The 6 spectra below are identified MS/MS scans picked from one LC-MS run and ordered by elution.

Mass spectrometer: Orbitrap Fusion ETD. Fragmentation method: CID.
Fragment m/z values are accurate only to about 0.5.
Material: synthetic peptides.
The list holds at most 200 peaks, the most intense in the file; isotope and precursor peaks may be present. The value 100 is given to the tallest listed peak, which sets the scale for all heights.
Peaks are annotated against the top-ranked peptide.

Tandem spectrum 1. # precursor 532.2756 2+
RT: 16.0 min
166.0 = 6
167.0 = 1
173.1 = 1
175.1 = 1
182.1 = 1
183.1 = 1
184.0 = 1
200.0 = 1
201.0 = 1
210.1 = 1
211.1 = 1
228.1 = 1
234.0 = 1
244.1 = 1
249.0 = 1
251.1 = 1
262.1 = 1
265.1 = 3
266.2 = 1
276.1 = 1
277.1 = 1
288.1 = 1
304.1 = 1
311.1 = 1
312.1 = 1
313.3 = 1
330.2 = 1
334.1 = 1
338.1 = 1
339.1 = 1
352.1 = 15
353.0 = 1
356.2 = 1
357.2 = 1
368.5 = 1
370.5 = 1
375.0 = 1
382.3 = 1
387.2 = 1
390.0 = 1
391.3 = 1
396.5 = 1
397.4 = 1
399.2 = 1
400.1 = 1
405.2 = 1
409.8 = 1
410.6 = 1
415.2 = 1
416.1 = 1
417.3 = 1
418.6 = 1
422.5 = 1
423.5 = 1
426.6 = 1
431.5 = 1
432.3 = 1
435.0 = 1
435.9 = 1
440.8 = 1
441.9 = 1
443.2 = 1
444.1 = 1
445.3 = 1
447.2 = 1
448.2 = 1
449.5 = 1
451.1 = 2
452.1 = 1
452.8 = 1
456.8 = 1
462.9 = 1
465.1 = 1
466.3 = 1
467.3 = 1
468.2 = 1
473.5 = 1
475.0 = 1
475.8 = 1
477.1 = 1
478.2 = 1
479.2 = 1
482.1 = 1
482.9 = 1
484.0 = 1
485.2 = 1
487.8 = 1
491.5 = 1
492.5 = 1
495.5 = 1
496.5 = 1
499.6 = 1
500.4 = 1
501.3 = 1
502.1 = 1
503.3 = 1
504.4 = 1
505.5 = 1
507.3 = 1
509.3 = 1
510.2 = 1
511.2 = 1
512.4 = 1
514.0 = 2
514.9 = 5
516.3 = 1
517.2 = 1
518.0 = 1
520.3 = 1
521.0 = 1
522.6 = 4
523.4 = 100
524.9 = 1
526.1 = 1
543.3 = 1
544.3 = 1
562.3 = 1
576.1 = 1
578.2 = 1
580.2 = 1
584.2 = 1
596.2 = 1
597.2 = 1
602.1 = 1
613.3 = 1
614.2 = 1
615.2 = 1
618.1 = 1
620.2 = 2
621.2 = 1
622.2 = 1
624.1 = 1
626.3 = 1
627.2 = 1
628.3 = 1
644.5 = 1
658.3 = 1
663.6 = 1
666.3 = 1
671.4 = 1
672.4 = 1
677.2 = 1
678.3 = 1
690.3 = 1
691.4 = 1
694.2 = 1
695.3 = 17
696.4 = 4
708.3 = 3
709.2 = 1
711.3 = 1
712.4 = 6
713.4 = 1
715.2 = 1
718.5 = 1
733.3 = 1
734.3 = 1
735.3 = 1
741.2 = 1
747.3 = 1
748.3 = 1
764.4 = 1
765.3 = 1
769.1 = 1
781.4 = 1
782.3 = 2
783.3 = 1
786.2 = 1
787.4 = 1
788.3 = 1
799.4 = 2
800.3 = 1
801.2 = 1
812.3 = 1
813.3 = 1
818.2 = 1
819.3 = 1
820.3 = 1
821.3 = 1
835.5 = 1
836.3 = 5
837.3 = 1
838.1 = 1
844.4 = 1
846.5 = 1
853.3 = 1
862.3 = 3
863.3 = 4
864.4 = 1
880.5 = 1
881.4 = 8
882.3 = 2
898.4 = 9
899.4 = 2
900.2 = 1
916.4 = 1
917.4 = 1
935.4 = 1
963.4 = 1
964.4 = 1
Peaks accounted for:
166.0: y1+
265.1: y2+
352.1: y3+
353.0: y3+ isotope
523.4: prec-H2O++
695.3: b6-NH3+
696.4: b6-NH3+ isotope
708.3: y6+
709.2: y6+ isotope
712.4: b6+
713.4: b6+ isotope
782.3: b7-NH3+
783.3: b7-NH3+ isotope
836.3: y7+
837.3: y7+ isotope
881.4: b8-NH3+
882.3: b8-NH3+ isotope
898.4: b8+
899.4: b8+ isotope
Best hit: QVQKEVSVM(ox) (prob. 0.99)
Monoisotopic mass: 1062.5379 Da

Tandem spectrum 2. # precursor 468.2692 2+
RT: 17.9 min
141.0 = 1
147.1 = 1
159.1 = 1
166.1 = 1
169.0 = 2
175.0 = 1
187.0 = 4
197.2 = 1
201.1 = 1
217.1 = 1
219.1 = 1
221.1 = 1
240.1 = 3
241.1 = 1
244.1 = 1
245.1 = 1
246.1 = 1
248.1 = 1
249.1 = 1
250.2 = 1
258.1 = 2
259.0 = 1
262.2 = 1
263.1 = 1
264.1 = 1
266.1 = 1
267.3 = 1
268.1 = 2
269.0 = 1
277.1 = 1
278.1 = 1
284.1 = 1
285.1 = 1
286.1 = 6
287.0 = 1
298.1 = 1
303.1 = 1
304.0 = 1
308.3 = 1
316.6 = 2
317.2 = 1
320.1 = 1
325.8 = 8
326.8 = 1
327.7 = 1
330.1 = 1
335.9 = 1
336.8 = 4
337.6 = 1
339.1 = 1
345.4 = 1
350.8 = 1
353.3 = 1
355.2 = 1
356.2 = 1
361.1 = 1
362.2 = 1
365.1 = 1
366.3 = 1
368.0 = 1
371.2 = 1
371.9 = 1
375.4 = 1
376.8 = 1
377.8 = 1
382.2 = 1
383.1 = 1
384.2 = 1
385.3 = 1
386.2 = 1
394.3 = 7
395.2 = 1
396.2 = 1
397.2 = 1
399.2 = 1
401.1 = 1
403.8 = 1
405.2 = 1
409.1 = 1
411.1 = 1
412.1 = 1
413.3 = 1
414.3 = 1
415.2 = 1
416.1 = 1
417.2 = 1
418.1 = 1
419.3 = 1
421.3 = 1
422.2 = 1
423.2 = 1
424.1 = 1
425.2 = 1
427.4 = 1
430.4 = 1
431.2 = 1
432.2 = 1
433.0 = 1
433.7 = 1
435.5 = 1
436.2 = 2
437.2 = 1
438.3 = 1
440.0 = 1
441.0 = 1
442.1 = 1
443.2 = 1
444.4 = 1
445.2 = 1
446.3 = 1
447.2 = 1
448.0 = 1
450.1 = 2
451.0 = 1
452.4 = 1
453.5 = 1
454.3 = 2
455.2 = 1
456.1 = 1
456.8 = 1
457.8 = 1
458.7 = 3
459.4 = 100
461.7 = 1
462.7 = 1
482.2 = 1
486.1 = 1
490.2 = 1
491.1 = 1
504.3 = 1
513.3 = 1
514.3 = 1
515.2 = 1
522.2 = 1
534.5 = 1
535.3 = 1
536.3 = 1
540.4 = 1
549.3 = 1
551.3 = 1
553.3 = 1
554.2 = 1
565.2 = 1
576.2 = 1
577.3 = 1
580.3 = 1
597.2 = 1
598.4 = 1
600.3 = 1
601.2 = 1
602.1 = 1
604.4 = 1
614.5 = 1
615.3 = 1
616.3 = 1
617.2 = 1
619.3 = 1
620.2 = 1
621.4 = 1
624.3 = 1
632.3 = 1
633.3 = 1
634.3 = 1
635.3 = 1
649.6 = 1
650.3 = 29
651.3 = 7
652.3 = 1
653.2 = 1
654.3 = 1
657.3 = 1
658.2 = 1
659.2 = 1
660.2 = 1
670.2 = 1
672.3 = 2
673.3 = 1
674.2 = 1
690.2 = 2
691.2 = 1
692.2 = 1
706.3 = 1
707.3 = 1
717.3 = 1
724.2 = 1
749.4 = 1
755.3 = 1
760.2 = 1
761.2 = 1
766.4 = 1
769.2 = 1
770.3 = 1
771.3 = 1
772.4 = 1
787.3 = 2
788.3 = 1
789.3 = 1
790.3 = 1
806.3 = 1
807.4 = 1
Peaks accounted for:
187.0: b2+
268.1: b3-H2O+
286.1: b3+
325.8: y6++
459.4: prec-H2O++
650.3: y6+
651.3: y6+ isotope
Best hit: EGVPVAVHK (prob. 0.99)
Monoisotopic mass: 934.5236 Da

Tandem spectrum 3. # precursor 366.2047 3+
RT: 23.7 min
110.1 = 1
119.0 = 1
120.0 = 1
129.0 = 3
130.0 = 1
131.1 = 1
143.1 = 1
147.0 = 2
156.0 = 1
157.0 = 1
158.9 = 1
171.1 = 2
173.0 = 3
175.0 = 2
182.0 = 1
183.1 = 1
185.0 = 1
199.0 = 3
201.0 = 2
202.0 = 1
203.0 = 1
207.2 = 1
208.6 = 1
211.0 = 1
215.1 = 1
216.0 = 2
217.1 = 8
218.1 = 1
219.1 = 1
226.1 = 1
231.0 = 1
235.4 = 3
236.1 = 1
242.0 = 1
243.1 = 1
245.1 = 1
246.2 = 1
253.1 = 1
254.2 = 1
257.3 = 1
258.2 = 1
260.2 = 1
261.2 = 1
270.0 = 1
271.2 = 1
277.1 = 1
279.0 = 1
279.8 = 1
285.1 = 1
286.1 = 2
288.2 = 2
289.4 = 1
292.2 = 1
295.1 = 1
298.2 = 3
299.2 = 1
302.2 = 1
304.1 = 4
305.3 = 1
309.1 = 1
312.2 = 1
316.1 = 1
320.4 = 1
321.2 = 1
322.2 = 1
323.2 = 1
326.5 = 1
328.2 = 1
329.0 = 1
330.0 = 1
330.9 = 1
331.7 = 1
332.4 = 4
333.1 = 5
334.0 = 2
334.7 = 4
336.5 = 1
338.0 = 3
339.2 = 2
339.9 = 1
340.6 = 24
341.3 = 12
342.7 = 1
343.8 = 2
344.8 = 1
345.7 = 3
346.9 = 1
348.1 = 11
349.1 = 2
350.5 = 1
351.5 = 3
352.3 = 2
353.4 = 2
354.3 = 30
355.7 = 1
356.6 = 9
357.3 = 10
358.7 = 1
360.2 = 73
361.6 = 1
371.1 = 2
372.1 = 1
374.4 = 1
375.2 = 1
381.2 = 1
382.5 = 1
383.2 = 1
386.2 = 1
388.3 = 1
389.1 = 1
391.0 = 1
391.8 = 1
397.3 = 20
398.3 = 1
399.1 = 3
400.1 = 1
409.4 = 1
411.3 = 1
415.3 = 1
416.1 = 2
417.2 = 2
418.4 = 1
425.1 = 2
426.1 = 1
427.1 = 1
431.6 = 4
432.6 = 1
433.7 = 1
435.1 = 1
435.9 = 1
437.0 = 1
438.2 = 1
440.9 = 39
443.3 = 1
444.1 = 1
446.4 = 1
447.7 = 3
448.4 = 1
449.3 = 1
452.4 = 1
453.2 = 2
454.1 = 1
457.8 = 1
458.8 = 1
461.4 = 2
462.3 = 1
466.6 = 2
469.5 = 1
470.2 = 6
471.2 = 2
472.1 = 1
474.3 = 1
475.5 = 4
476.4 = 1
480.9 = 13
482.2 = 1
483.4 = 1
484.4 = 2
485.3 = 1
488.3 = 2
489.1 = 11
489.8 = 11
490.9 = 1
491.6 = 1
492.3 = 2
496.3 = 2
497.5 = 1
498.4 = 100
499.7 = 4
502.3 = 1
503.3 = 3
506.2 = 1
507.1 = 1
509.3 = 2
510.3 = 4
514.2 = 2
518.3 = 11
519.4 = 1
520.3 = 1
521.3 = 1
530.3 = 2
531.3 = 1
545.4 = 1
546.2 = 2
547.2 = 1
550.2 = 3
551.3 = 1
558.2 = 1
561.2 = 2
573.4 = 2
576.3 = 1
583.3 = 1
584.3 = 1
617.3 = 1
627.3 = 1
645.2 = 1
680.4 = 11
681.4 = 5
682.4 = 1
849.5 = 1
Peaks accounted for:
129.0: y1-H2O+
199.0: b2-H2O+
217.1: b2+
286.1: b3-H2O+
304.1: b3+
333.1: y3+
340.6: y6++
360.2: prec-H2O+++
397.3: y7++
399.1: b4-H2O+
400.1: b4-H2O+ isotope
440.9: y8++
470.2: y4+
471.2: y4+ isotope
489.1: y9-H2O++
498.4: y9++
514.2: b5+
680.4: y6+
681.4: y6+ isotope
Best hit: TN(deam)SLPLHSVK (prob. 0.99)
Monoisotopic mass: 1095.5924 Da

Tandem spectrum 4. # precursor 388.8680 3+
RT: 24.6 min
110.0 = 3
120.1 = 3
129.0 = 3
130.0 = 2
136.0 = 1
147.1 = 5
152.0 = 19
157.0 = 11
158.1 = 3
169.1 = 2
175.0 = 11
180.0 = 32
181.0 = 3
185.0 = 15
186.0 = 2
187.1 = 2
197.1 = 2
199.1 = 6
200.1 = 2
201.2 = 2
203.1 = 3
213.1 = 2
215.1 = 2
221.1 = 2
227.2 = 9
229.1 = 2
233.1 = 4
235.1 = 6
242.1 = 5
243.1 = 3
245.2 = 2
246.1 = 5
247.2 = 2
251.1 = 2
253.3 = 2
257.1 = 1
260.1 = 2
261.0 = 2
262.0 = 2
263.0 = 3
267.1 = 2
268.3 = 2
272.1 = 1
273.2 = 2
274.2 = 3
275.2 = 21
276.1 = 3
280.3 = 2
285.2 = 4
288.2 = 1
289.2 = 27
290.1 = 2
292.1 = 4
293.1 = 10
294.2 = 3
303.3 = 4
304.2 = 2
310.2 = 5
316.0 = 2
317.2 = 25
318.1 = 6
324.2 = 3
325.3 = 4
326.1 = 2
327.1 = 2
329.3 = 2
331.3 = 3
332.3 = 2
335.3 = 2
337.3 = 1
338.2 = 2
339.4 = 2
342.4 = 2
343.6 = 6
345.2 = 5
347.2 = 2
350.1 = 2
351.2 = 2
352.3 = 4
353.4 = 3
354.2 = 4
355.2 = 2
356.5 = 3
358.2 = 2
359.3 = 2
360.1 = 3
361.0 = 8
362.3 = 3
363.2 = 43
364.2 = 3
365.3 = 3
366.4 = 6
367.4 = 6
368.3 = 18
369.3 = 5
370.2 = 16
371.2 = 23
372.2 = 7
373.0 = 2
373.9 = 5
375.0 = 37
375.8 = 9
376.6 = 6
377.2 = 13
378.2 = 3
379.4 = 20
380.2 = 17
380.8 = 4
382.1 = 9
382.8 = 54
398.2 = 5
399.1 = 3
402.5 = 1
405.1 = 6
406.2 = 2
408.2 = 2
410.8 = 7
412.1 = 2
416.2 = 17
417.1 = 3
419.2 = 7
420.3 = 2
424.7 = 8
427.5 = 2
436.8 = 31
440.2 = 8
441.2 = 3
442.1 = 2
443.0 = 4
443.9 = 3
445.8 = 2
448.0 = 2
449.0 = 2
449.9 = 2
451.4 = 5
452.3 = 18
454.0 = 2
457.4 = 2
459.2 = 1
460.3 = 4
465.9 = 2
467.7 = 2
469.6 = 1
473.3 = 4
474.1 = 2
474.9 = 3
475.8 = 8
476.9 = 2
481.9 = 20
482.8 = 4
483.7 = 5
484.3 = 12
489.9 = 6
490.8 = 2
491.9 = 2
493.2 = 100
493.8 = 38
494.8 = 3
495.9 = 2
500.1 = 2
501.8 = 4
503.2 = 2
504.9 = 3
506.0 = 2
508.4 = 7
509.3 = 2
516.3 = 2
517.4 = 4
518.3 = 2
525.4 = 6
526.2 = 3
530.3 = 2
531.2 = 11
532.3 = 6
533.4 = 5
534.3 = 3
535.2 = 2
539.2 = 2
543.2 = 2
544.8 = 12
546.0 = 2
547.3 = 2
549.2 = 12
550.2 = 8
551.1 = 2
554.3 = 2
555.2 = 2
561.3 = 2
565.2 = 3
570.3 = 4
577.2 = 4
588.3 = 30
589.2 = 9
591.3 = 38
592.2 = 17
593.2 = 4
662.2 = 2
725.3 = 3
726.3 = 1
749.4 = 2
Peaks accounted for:
120.1: Imm-F
152.0: a1+
157.0: y1-H2O+
175.0: y1+
180.0: b1+
246.1: y2+
275.2: b2-H2O+
289.2: b4++
293.1: b2+
317.2: y3+
363.2: y7++
375.0: b6++
382.8: prec-H2O+++
416.2: y4+
417.1: y4+ isotope
424.7: b7++
436.8: y8++
440.2: b3+
441.2: b3+ isotope
493.2: y9++
531.2: y5+
549.2: a4+
577.2: b4+
588.3: y6+
589.2: y6+ isotope
749.4: b6+
Best hit: (ac)-HLFHGDVAAR (prob. 0.85); or something else (prob. 0.15)
Monoisotopic mass: 1163.5836 Da

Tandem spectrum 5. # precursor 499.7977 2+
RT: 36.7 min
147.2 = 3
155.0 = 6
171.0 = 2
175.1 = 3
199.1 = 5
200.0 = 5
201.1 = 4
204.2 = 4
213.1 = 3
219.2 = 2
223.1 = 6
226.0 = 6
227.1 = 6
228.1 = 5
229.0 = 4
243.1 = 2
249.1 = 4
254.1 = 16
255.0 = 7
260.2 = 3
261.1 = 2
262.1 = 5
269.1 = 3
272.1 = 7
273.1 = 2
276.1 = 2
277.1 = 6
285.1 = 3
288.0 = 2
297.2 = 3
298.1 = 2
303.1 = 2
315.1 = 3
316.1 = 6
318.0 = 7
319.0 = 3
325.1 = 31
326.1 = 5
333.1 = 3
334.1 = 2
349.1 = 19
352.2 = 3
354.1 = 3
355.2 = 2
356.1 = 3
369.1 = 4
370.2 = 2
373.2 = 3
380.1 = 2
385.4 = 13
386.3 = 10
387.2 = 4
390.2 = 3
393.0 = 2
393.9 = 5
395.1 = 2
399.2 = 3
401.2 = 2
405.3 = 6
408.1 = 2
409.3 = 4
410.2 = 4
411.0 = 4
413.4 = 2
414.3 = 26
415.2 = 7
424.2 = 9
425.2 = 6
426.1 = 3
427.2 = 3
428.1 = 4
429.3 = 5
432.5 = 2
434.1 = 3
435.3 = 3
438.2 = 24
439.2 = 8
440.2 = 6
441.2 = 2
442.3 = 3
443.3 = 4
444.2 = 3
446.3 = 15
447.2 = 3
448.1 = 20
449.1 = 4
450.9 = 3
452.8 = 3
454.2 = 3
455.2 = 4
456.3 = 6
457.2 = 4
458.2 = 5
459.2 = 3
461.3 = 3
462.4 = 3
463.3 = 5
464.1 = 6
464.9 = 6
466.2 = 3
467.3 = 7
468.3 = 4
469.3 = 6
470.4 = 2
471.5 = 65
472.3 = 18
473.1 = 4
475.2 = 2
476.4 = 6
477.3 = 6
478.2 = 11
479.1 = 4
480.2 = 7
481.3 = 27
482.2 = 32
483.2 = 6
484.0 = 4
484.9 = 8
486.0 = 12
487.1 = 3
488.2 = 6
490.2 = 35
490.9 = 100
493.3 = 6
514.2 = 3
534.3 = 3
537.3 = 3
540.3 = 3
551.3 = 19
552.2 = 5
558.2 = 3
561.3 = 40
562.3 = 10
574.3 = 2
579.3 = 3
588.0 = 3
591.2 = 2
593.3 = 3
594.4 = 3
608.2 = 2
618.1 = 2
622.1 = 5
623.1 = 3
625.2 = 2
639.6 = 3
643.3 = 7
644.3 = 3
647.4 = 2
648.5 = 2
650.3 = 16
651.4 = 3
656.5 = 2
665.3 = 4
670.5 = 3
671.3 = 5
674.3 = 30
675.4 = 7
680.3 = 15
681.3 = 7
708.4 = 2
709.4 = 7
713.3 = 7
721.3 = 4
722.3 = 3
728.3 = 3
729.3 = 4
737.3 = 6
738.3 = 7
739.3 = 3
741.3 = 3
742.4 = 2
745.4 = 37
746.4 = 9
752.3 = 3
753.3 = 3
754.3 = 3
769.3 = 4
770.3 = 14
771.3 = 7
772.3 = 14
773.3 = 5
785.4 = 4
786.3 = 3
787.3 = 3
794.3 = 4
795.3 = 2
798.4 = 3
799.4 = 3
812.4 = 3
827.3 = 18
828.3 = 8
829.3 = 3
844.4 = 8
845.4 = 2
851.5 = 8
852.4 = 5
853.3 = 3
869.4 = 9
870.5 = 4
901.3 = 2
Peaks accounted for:
155.0: b2+
254.1: b3+
262.1: y2+
325.1: b4+
349.1: y3+
438.2: b5+
439.2: b5+ isotope
448.1: y4+
449.1: y4+ isotope
490.9: prec-H2O++
551.3: b6+
552.2: b6+ isotope
561.3: y5+
562.3: y5+ isotope
650.3: b7+
651.4: b7+ isotope
674.3: y6+
675.4: y6+ isotope
745.4: y7+
746.4: y7+ isotope
844.4: y8+
845.4: y8+ isotope
Best hit: (+26)-AGVAILVSDK (prob. 0.85); or something else (prob. 0.15)
Monoisotopic mass: 997.5808 Da

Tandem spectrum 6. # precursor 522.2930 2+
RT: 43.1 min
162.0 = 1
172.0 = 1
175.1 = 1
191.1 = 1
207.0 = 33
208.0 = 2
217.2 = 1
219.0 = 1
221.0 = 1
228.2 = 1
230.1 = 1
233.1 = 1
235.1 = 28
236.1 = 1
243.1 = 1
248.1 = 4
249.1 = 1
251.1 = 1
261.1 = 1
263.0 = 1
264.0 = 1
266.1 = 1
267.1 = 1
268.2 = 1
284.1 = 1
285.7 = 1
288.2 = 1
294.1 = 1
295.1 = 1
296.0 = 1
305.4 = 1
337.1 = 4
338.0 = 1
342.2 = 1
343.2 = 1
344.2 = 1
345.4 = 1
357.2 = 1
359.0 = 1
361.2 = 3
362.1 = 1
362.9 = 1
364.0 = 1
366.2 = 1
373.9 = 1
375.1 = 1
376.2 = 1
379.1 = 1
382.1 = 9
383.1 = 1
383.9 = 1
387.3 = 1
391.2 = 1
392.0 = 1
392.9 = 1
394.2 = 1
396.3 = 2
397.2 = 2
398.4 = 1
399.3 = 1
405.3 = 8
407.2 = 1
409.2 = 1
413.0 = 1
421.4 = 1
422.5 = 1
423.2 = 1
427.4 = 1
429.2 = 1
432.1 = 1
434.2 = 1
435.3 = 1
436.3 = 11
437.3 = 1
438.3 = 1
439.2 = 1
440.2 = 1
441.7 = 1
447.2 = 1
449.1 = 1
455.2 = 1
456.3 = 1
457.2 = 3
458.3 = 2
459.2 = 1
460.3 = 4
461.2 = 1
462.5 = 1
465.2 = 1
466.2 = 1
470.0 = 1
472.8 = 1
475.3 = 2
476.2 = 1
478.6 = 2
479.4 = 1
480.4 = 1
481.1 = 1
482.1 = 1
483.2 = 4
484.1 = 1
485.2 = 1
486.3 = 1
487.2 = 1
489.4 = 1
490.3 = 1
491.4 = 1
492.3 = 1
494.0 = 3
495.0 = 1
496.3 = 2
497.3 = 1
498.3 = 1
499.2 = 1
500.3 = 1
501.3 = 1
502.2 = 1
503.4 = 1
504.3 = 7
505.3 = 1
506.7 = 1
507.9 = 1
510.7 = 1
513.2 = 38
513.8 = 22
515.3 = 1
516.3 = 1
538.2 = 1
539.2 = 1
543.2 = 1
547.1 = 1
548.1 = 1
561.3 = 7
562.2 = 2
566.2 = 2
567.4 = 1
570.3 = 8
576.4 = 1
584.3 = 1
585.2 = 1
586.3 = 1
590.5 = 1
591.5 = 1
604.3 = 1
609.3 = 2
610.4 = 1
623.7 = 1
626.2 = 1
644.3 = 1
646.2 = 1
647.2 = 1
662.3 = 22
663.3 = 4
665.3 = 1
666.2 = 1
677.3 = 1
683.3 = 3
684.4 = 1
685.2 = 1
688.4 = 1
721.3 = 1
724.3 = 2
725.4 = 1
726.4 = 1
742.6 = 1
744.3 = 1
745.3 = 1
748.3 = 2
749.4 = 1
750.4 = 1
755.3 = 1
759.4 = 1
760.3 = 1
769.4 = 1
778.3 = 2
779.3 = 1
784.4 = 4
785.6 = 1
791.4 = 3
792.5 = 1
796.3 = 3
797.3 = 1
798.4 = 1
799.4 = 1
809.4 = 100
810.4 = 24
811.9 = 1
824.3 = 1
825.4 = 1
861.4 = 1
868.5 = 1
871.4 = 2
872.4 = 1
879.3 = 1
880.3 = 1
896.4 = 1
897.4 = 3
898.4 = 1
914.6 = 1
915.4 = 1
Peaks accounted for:
207.0: a2+
235.1: b2+
248.1: y2+
361.2: y3+
382.1: b3+
383.1: b3+ isotope
405.3: y7++
460.3: y4+
461.2: y4+ isotope
483.2: b4+
484.1: b4+ isotope
513.2: prec-H2O++
561.3: y5+
562.2: y5+ isotope
662.3: y6+
663.3: y6+ isotope
683.3: b6+
684.4: b6+ isotope
791.4: y7-H2O+
792.5: y7-H2O+ isotope
796.3: b7+
797.3: b7+ isotope
809.4: y7+
810.4: y7+ isotope
897.4: b8+
898.4: b8+ isotope
Best hit: FSFTTVLTK (prob. 0.99)
Monoisotopic mass: 1042.5699 Da